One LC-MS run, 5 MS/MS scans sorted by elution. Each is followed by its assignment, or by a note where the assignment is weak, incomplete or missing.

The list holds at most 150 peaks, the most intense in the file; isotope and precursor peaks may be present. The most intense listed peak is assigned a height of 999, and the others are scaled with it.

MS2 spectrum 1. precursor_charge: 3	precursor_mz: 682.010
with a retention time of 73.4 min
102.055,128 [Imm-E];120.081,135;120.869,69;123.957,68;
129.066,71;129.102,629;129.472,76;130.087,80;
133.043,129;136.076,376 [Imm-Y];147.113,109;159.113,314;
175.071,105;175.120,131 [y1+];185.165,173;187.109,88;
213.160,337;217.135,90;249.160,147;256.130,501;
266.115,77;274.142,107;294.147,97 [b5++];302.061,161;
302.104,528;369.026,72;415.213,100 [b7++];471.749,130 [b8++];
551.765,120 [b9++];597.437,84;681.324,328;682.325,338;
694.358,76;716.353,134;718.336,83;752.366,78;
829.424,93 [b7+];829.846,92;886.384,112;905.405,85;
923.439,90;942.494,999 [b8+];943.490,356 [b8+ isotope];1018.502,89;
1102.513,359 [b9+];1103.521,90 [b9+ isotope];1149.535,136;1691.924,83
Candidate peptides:
#1 HKGTYEIIC(cam)PEEIGLER | 0.90

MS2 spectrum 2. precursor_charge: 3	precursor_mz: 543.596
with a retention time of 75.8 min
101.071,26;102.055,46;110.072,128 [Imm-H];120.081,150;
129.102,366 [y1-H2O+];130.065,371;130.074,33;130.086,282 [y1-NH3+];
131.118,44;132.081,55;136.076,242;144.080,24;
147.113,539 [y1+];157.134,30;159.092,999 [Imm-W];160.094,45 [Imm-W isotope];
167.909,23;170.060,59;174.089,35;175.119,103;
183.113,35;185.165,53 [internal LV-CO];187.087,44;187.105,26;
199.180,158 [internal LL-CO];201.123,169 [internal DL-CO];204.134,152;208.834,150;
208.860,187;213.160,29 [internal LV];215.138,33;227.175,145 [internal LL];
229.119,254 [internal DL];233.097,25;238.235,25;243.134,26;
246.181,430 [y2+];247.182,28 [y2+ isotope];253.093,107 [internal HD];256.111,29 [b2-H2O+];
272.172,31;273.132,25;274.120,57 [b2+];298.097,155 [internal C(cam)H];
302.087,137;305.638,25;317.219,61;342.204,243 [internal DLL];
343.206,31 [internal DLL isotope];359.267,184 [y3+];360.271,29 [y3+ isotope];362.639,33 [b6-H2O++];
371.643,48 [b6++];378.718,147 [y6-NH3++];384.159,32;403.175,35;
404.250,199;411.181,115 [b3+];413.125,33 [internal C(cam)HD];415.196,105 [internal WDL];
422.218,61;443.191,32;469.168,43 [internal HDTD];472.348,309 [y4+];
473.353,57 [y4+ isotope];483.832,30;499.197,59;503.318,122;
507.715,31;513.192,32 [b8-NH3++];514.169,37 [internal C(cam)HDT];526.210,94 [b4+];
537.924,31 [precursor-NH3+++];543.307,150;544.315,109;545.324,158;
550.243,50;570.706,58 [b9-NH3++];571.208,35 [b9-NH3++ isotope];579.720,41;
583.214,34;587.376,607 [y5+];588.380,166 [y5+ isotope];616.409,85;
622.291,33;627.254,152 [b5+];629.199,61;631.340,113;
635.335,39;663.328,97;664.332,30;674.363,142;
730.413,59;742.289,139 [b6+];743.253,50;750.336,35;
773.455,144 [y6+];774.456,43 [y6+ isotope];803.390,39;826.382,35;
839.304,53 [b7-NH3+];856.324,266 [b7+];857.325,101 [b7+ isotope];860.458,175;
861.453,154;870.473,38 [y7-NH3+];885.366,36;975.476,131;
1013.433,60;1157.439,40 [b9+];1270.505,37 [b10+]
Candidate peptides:
#1 IC(cam)HDTDNWDLLVK | 0.99

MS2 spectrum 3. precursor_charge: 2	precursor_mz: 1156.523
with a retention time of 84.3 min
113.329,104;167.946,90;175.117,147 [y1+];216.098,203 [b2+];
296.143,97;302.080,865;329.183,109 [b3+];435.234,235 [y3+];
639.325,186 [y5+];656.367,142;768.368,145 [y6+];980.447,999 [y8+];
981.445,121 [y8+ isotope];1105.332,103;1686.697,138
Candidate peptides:
#1 NTLQGLSDM(ox)QDLPDEGFPYR | 0.90

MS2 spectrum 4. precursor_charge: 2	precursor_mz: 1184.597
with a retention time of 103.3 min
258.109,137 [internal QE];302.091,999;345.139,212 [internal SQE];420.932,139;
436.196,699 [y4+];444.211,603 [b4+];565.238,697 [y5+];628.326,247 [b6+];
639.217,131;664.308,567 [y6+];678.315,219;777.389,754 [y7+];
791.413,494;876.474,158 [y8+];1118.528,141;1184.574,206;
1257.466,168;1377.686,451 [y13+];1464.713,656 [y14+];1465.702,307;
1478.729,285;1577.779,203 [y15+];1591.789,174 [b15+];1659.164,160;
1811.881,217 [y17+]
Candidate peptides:
#1 VSQELAYLSSDADLVIVEGM(ox)GR | 0.90

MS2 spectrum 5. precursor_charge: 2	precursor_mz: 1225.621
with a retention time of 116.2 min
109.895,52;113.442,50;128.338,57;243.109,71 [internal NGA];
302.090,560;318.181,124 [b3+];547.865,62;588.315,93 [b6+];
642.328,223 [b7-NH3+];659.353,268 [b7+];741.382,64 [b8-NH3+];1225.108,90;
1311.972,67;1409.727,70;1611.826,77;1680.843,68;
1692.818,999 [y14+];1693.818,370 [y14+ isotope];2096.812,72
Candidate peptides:
#1 AVFVNGAVPSNYAEEVLWETVR | 0.60
#2 another sequence or form | 0.40

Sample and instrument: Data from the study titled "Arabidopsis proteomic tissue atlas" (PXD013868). The specimen is from Arabidopsis thaliana. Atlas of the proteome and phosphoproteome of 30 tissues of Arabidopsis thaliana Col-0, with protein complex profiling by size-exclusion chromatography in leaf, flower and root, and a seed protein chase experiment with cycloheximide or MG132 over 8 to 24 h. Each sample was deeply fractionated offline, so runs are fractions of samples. The sample: strain: Columbia-0; genotype: wild type. Digestion: trypsin. Instrument: Q Exactive HF; fragmentation: HCD.